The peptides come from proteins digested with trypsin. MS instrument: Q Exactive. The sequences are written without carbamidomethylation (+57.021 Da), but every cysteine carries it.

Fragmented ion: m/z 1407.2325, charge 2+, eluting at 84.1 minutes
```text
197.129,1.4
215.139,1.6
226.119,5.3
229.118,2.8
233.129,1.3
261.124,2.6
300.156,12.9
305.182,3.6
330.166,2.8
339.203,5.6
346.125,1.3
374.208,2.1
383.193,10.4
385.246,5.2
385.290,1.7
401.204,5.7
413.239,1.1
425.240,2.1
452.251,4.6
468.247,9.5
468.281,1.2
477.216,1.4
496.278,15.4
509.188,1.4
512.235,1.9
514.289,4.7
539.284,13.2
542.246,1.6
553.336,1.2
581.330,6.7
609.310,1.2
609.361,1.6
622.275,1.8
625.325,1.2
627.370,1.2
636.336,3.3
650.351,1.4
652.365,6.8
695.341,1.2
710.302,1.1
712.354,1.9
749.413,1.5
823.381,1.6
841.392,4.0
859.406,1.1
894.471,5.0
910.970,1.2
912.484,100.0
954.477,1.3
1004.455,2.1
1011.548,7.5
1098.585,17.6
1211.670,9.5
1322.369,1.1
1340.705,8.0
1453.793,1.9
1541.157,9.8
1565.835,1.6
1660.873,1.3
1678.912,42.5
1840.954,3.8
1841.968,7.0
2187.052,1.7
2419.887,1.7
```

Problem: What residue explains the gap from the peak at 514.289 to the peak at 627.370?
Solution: Observed difference: 113.081. Matching residue: leucine or isoleucine (L/I). Residue mass: 113.084.

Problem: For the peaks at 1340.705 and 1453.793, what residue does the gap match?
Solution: They sit 113.088 apart, and that matches leucine or isoleucine (L/I) (residue mass 113.084).

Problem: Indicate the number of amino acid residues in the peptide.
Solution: 25 amino acid residues.

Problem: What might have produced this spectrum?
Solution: IDAITIDTEYPQLEISVPYLSFSAK (prob. 99%)

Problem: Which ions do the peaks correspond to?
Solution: {"197.13": "internal VP", "215.14": "internal IT", "226.12": "internal PQ", "229.12": "b(2)", "233.13": "internal YP-28", "261.12": "internal YP", "300.16": "b(3)", "305.18": "y(3)", "330.17": "internal TID", "339.20": "internal PQL", "346.13": "internal DTE", "374.21": "internal PYL", "385.25": "a(4)", "401.20": "internal DAIT", "413.24": "b(4)", "452.25": "y(4)", "468.25": "internal PQLE", "496.28": "b(5)-18", "509.19": "internal DTEY", "514.29": "b(5)", "539.28": "y(5)", "581.33": "internal PQLEI", "609.36": "b(6)-18", "627.37": "b(6)", "652.37": "y(6)", "695.34": "internal PYLSFS", "894.47": "y(8)-18", "912.48": "y(8)", "954.48": "b(9)-18", "1011.55": "y(9)", "1098.59": "y(10)", "1211.67": "y(11)", "1340.71": "y(12)", "1453.79": "y(13)", "1660.87": "y(15)-18", "1678.91": "y(15)", "1841.97": "y(16)"}

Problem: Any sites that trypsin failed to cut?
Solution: Zero missed sites.

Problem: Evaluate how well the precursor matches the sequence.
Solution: The theoretical m/z is 1407.2284, which gives an error of +2.9 ppm.

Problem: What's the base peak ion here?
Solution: Identity of m/z 912.484: y(8) - the last 8 residues (PYLSFSAK), charge 1+.